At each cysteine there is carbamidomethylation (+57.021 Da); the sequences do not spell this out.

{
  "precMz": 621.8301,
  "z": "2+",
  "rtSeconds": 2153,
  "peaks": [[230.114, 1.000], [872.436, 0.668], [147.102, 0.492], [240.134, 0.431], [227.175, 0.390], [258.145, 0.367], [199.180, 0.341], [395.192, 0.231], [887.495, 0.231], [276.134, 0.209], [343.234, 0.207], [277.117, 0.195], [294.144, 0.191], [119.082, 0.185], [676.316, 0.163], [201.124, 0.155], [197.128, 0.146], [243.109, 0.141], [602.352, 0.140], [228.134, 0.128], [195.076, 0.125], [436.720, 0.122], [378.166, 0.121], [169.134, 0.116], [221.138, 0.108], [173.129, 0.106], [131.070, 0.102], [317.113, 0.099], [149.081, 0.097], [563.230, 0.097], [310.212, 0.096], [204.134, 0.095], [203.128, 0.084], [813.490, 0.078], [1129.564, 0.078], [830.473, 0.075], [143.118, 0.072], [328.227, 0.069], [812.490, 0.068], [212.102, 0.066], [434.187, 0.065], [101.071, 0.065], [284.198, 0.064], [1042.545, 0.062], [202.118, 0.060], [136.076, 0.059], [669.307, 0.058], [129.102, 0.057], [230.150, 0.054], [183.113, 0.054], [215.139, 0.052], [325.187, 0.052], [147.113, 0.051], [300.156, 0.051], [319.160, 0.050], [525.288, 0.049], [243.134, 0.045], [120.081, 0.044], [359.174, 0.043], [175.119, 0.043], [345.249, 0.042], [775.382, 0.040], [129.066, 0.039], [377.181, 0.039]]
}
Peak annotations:
147.113  y1
204.134  y2
319.160  y3
434.187  y4
563.230  y5
676.316  y6
775.382  y7
872.436  y8
436.720  y8++
1042.545  y10
1129.564  y11
201.124  b2
258.145  b3
129.102  y1-H2O
183.113  b2-H2O
240.134  b3-H2O
173.129  a2
230.150  a3
310.212  internal LPV
669.307  internal PVIEDD
Top hit: ISGLPVIEDDGK 99%
Mods: none
Molecular formula: C54H91N13O20
Calculated mass: 1241.6503 Da
Backbone bonds with an ion: 11 of 11
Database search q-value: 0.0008
Residues whose order the peaks leave open: none

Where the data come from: Peptides were produced with trypsin as the protease. The mass spectrometer used was Q Exactive HF, with HCD as the fragmentation method.